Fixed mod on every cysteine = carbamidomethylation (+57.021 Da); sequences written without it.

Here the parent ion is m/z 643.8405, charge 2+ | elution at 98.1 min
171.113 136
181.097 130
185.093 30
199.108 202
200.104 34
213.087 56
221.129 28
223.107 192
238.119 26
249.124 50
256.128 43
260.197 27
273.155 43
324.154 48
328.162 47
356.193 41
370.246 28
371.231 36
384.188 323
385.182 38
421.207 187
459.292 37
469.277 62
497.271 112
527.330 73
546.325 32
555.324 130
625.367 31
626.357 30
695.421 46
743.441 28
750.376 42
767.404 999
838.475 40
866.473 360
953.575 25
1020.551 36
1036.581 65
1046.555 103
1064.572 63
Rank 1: RVEGLPDVPTFG
Confidence in the match: 0.90
Mass error: -0.2 ppm; Explained intensity: 72%; Cleavages seen: 5 of 11; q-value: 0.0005; Protein's organism: Cupriavidus metallidurans; Cleavage: one end was not made by the enzyme; Stretches of unproven order: R1-L5, P6-D7, F11-G12
Fragment ions:
171.113: int GL
181.097: int PT-H2O
185.093: int PD-CO
199.108: int PT
213.087: int PD
221.129: int TF-CO
223.107: y2+
249.124: int TF
324.154: y3+
421.207: y4+
527.330: a5+
555.324: b5+
750.376: b7-NH3+
767.404: b7+
838.475: a8+
866.473: b8+
1036.581: a10+
1046.555: b10-H2O+
1064.572: b10+

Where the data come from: Taxon: Cupriavidus metallidurans CH34. Conditions of this sample: medium: Tris-buffered mineral salt medium with sodium gluconate. Enzyme used for proteolysis: trypsin. Spectra were acquired by HCD fragmentation; the instrument was Orbitrap Exploris 480.